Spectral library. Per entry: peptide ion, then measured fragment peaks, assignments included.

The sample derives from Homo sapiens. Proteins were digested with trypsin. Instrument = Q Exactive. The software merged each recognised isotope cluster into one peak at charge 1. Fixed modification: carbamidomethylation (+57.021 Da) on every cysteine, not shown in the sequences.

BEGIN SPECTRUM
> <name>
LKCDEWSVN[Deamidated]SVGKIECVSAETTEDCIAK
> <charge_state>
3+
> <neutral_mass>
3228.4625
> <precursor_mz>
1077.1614
#m/z | intensité (%) | attribution
227.102 | 13 | 
242.186 | 15 | b2
316.114 | 95 | 
355.162 | 12 | 
379.510 | 10 | 
402.215 | 22 | b3
405.108 | 21 | internal CDE
454.226 | 11 | 
491.264 | 10 | y4
518.188 | 12 | internal DEWS
543.204 | 11 | 
606.295 | 16 | y5
607.232 | 18 | 
618.294 | 64 | 
728.596 | 10 | 
731.381 | 17 | 
809.405 | 12 | b14^2
832.375 | 15 | b6
845.432 | 12 | 
873.917 | 13 | b15^2
919.397 | 13 | b7
926.805 | 12 | 
927.449 | 42 | y16^2
937.427 | 49 | y8
955.946 | 11 | y17^2
989.465 | 17 | 
1003.459 | 14 | b17^2
1018.470 | 15 | b8
1035.564 | 14 | 
1039.799 | 12 | 
1057.539 | 15 | 
1059.523 | 10 | 
1066.468 | 40 | y9
1106.504 | 17 | y20^2
1133.496 | 19 | b9
1137.505 | 21 | y10
1192.873 | 14 | 
1198.539 | 13 | 
1198.837 | 14 | 
1199.562 | 45 | y22^2
1204.202 | 16 | 
1204.522 | 72 | 
1204.824 | 25 | 
1208.514 | 16 | 
1224.536 | 100 | y11
1285.071 | 12 | 
1292.611 | 22 | y23^2
1295.578 | 38 | 
1319.583 | 32 | b11
1323.611 | 19 | y12
1376.589 | 14 | b12
1410.610 | 61 | 
1414.623 | 16 | y25^2
1428.630 | 12 | 
1441.132 | 14 | b25-18^2
1483.635 | 47 | y13
1494.646 | 90 | y26^2
1543.638 | 10 | 
1579.627 | 19 | 
1612.683 | 46 | y14
1725.758 | 38 | y15
2096.996 | 33 | y19
2731.189 | 11 | 
2971.263 | 74 | y26-17
END SPECTRUM
Posterior probability: 99%